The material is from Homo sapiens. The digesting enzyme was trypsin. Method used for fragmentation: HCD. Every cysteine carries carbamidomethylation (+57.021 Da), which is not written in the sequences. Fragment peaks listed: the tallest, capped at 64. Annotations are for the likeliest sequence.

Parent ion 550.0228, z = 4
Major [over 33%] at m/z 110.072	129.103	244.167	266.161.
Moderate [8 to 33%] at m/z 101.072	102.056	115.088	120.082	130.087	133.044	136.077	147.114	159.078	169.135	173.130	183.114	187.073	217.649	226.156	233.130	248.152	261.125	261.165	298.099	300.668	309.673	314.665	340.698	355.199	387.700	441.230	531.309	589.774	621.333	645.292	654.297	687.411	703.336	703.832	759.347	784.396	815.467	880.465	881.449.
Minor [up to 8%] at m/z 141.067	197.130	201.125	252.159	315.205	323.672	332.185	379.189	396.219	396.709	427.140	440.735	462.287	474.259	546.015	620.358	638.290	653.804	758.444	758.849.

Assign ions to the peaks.
147.11: y1+; 244.17: y2+; 474.26: y4+; 621.33: y5+; 784.40: y6+; 881.45: y7+; 441.23: y7++; 589.77: y9++; 654.30: y10++; 703.83: y11++; 266.16: b2+; 462.29: b4+; 332.19: b6++; 396.22: b7++; 129.10: y1-H2O+; 130.09: y1-NH3+; 226.16: y2-H2O+; 355.20: y3-H2O+; 645.29: y10-H2O++; 758.85: y12-H2O++; 759.35: y12-NH3++; 248.15: b2-H2O+; 531.31: b5-H2O+; 323.67: b6-NH3++; 387.70: b7-NH3++; 169.14: internal-PV-CO; 197.13: internal-PV; 233.13: internal-PY-CO; 261.13: internal-PY; 298.10: internal-CH; 427.14: internal-ECH; 638.29: internal-PYFTQ(deam); 101.07: imm. Q; 102.06: imm. E; 110.07: imm. H; 120.08: imm. F; 133.04: imm. C(cam); 136.08: imm. Y

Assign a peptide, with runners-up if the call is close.
1. HKPVSNQVECHPYFTQ(deam)PK | very high

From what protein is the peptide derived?
Aldo-keto reductase family 1 member D1 (AKR1D1, P51857), residues 187 to 204.

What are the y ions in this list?
y1, y2, y4, y5, y6, y7, y9, y10 and y11.